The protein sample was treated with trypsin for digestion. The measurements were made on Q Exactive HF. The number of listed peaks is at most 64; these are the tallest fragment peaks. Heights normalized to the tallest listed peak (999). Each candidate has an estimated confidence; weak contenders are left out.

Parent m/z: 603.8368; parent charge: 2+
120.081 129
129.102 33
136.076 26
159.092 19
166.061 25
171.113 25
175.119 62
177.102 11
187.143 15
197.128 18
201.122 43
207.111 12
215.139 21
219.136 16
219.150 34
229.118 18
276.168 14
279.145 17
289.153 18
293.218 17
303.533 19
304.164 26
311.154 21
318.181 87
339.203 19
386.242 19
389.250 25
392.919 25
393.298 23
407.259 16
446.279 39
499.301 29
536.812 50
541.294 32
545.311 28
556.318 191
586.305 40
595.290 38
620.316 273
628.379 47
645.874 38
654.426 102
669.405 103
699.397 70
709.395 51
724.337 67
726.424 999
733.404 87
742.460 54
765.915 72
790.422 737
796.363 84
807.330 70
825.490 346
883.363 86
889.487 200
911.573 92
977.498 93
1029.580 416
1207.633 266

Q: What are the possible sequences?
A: IGFVGLGAM(+15.99)GLR (confident, 99%)

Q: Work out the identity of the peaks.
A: 120.081 (F immonium), 171.113 (b2), 175.119 (y1), 304.164 (internal GFV), 318.181 (b3), 499.301 (y5-64), 556.318 (y6-64), 620.316 (y6), 669.405 (y7-64), 726.424 (y8-64), 733.404 (y7), 790.422 (y8), 825.490 (y9-64), 889.487 (y9), 1029.580 (y11-64)

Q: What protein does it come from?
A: 3-hydroxyisobutyrate dehydrogenase (CHLRE_14g630859v5, A0A2K3CYQ5), residues 23 to 34.

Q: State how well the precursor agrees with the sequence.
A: The calculated m/z comes out at 603.8368, for an error of 0.0 ppm.